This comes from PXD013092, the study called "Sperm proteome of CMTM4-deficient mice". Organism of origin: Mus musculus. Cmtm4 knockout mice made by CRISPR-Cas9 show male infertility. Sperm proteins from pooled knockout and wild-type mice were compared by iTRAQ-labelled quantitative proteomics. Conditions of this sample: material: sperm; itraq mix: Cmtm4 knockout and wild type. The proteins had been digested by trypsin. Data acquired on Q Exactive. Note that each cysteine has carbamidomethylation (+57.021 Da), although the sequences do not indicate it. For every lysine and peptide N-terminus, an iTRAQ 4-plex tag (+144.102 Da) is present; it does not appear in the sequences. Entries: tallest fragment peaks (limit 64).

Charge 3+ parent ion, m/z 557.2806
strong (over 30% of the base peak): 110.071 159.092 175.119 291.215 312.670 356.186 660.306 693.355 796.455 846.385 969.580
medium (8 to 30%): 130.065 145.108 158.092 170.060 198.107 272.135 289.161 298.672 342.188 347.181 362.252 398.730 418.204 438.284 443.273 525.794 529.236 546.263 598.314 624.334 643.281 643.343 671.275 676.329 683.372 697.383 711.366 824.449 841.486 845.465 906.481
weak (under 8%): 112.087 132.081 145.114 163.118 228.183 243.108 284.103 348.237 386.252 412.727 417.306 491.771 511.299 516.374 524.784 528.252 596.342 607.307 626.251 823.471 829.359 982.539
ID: RHGESLWNQENR
Posterior probability: 0.99
Precursor error: -0.2 ppm
Explained intensity: 60%
Bonds covered: 8 of 11
Source protein: Phosphoglycerate mutase 2 (Pgam2, O70250)
Taxon: Mus musculus
Neutral mass: 1668.820 Da
Specificity: one end was not made by the enzyme
Order not fixed by the main ion series: R1-E4
Peak labels: 110.071: imm. H | 112.087: imm. R-NH3 | 145.108: cleaved tag | 158.092: y(1)-NH3 | 159.092: imm. W | 175.119: y(1) | 243.108: int NQ | 272.135: y(2)-NH3 | 289.161: y(2) | 312.670: b(4)++ | 347.181: b(5)-H2O++ | 356.186: b(5)++ | 412.727: b(6)++ | 418.204: y(3) | 528.252: y(4)-H2O | 529.236: y(4)-NH3 | 546.263: y(4) | 596.342: a(4) | 607.307: b(4)-NH3 | 624.334: b(4) | 643.281: y(5)-NH3 | 660.306: y(5) | 683.372: a(5) | 693.355: b(5)-H2O | 711.366: b(5) | 796.455: a(6) | 824.449: b(6) | 829.359: y(6)-NH3 | 846.385: y(6)